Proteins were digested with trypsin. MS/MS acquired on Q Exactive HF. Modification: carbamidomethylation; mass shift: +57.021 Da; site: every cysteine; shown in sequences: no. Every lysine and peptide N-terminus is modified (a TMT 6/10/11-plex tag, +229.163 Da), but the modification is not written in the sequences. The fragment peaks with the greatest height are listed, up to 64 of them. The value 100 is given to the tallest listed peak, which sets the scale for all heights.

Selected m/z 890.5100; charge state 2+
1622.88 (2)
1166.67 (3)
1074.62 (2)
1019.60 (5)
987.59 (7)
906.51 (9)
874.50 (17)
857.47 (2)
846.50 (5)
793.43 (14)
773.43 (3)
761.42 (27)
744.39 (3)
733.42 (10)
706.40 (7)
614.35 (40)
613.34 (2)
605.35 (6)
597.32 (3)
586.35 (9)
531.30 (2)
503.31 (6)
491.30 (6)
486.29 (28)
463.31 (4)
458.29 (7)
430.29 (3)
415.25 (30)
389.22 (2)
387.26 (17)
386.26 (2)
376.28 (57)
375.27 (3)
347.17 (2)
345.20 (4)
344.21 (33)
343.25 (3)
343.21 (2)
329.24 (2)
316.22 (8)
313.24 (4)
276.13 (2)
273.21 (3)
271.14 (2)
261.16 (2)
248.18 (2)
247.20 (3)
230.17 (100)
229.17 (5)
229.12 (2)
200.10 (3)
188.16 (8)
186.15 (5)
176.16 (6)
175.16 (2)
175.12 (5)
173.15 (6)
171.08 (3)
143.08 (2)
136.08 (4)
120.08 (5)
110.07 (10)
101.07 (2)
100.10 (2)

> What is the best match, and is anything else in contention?
#1 NAAQFLLSTNDK (99%)

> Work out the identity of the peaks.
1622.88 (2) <unknown>
1166.67 (3) <y8>
1074.62 (2) <b8>
1019.60 (5) <y7>
987.59 (7) <b7>
906.51 (9) <y6>
874.50 (17) <b6>
857.47 (2) <b6-NH3>
846.50 (5) <a6>
793.43 (14) <y5>
773.43 (3) <unknown>
761.42 (27) <b5>
744.39 (3) <b5-NH3>
733.42 (10) <a5>
706.40 (7) <y4>
614.35 (40) <b4>
613.34 (2) <unknown>
605.35 (6) <y3>
597.32 (3) <b4-NH3>
586.35 (9) <a4>
531.30 (2) <unknown>
503.31 (6) <unknown>
491.30 (6) <y2>
486.29 (28) <b3>
463.31 (4) <unknown>
458.29 (7) <a3>
430.29 (3) <unknown>
415.25 (30) <b2>
389.22 (2) <internal-QFL>
387.26 (17) <a2>
386.26 (2) <unknown>
376.28 (57) <y1>
375.27 (3) <unknown>
347.17 (2) <internal-AQF>
345.20 (4) <unknown>
344.21 (33) <b1>
343.25 (3) <unknown>
343.21 (2) <unknown>
329.24 (2) <unknown>
316.22 (8) <a1>
313.24 (4) <unknown>
276.13 (2) <internal-QF>
273.21 (3) <unknown>
271.14 (2) <internal-AAQ>
261.16 (2) <internal-FL>
248.18 (2) <unknown>
247.20 (3) <unknown>
230.17 (100) <tag ion>
229.17 (5) <unknown>
229.12 (2) <unknown>
200.10 (3) <internal-AQ>
188.16 (8) <unknown>
186.15 (5) <unknown>
176.16 (6) <unknown>
175.16 (2) <unknown>
175.12 (5) <unknown>
173.15 (6) <unknown>
171.08 (3) <unknown>
143.08 (2) <internal-AA>
136.08 (4) <unknown>
120.08 (5) <Imm-F>
110.07 (10) <unknown>
101.07 (2) <Imm-Q>
100.10 (2) <unknown>